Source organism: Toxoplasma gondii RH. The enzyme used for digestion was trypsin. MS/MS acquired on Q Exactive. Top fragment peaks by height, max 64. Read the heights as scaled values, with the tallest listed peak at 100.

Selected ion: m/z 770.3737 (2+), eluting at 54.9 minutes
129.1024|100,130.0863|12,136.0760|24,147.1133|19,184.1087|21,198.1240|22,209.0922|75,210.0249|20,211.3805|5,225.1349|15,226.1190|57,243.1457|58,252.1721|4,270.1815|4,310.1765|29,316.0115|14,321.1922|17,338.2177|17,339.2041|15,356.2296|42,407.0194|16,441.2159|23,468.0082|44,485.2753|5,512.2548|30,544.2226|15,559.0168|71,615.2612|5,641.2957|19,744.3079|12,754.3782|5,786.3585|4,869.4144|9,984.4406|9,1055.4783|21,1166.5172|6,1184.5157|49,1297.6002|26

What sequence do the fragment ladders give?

Charge 2+ and m/z 770.3737 put the neutral mass of the precursor at 1538.733 Da.

From a start of water plus a proton (19.018), the y ions read from the C-terminal end:
y1 147.1133: +128.0955 = K
y2 310.1765: +163.0632 = Y
y3 441.2159: +131.0394 = M
y4 512.2548: +71.0389 = A
y5 641.2957: +129.0409 = E
y6 754.3782: +113.0825 = L/I
y7 869.4144: +115.0362 = D
y8 984.4406: +115.0262 = D
y9 1055.4783: +71.0377 = A
y10 1184.5157: +129.0374 = E
y11 1297.6002: +113.0845 = L/I
MH+ exceeds the last y ion by 242.14, corresponding to a gap, perhaps E + L/I, or K + N

In the b series, reading runs from the N-terminus and begins at a proton (1.007):
b2 243.1457: +242.1384 = a gap, perhaps E + L/I, or K + N
b3 356.2296: +113.0839 = L/I
b4 485.2753: +129.0457 = E
b(n) 786.3585: +301.0832 = residues not identified by this step

Sequence with mass gaps: [242.1384 Da]LEADDLEAMYK. I and L are not distinguished.

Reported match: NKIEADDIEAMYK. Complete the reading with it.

- NK: calculated 242.138, observed 242.1384
The peptide's calculated mass is 1538.729 Da.

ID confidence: 99%
Peak assignments: 129.1024 is y1-H2O, 130.0863 is y1-NH3, 136.0760 is imm(Y), 147.1133 is y1, 225.1349 is b2-H2O, 226.1190 is b2-NH3, 243.1457 is b2, 310.1765 is y2, 338.2177 is b3-H2O, 339.2041 is b3-NH3, 356.2296 is b3, 441.2159 is y3, 485.2753 is b4, 512.2548 is y4, 641.2957 is y5, 754.3782 is y6, 786.3585 is b7, 869.4144 is y7, 984.4406 is y8, 1055.4783 is y9, 1166.5172 is y10-H2O, 1184.5157 is y10, 1297.6002 is y11